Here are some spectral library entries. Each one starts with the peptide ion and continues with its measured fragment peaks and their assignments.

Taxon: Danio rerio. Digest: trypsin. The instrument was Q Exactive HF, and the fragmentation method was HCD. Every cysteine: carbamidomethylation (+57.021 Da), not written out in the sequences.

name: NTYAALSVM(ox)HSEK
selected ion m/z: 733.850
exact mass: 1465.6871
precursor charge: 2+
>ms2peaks
110.07: 44 [imm(H)]
120.08: 90
129.10: 86 [y1-H2O]
133.04: 242
136.08: 307 [imm(Y)]
143.08: 52
147.11: 52 [y1]
169.10: 59
171.08: 44
188.10: 131 [a2]
198.09: 67 [b2-H2O]
201.12: 46
213.10: 265
215.10: 106
216.10: 231 [b2]
217.10: 44
235.11: 57
258.15: 50 [y2-H2O]
272.12: 107
276.07: 73
280.11: 206
284.12: 190
332.12: 64
341.15: 59
347.14: 59
361.15: 65 [b3-H2O]
375.13: 403
379.16: 96 [b3]
403.20: 65
431.19: 67
432.15: 89
450.20: 113 [b4]
472.72: 229
490.26: 88
494.21: 48
500.25: 79 [y4]
521.23: 75 [b5]
546.26: 44
613.27: 45
618.33: 51
626.30: 99 [y11^2]
675.34: 137
701.85: 60
702.38: 53
746.35: 43 [y6]
769.38: 64 [y7-CH4SO]
798.34: 44
833.39: 205 [y7]
847.39: 67
882.48: 76
887.42: 270
892.36: 43
927.42: 55
944.44: 1000
946.46: 215 [y8]
953.50: 75 [y9-CH4SO]
1017.50: 147 [y9]
1024.54: 111 [y10-CH4SO]
1033.52: 68
1034.50: 77
1088.55: 207 [y10]
1089.54: 57
1091.51: 108
1251.59: 110 [y11]
Probability correct: 99%

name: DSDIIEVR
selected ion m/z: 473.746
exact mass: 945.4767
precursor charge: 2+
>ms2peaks
110.07: 574
116.07: 125
120.08: 1000
129.10: 961
130.07: 106
130.09: 158
136.08: 204
138.58: 114
141.10: 182
143.12: 217
147.11: 349
159.08: 155
159.09: 109
169.10: 345
175.07: 155 [a2]
175.12: 497 [y1]
185.06: 156 [b2-H2O]
185.17: 135
187.11: 135
187.14: 293
199.18: 158
200.14: 124
201.12: 166
210.12: 153
226.12: 221
229.12: 153
244.17: 317
246.16: 154
246.18: 126
252.11: 127
255.14: 122
274.19: 238 [y2]
278.16: 112
292.00: 123
300.08: 185 [b3-H2O]
301.42: 130
301.45: 153
314.08: 176
318.09: 229 [b3]
356.24: 113
407.73: 112
516.31: 497 [y4]
517.19: 129
587.31: 214
629.40: 195 [y5]
744.43: 145 [y6]
747.33: 158
862.36: 164
Probability correct: 95%

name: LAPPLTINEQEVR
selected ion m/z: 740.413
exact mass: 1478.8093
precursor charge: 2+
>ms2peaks
110.07: 128
120.08: 15
129.10: 49
130.09: 12
136.08: 116
141.10: 15
147.11: 24
155.08: 11
157.13: 18 [a2]
174.09: 29
175.12: 28 [y1]
183.15: 22 [PL-CO internal]
185.13: 17 [b2]
202.08: 41
204.13: 27
211.14: 21 [PL internal]
212.94: 58
225.10: 13
261.16: 27
273.14: 17
274.19: 54 [y2]
301.13: 23
308.20: 12 [PPL internal]
312.65: 15
326.65: 16
327.15: 21
347.13: 17
365.15: 26
383.67: 82
390.20: 14
416.16: 15
440.71: 21
493.26: 20
515.23: 21
531.29: 22 [y4]
550.25: 14
590.82: 14 [y10-H2O^2]
599.83: 97 [y10^2]
618.62: 17
630.32: 33
639.35: 26 [y11-H2O^2]
648.35: 1000 [y11^2]
676.31: 33
688.37: 17
723.37: 15
752.34: 12
765.41: 15
774.37: 43 [y6]
795.41: 20
814.43: 14
871.40: 12
878.44: 11
887.46: 48 [y7]
913.44: 14
926.94: 17
927.43: 56
957.99: 12
988.51: 74 [y8]
1022.52: 28
1101.59: 32 [y9]
1198.65: 122 [y10]
1199.64: 40
1290.63: 28
1295.70: 26 [y11]
Probability correct: 99%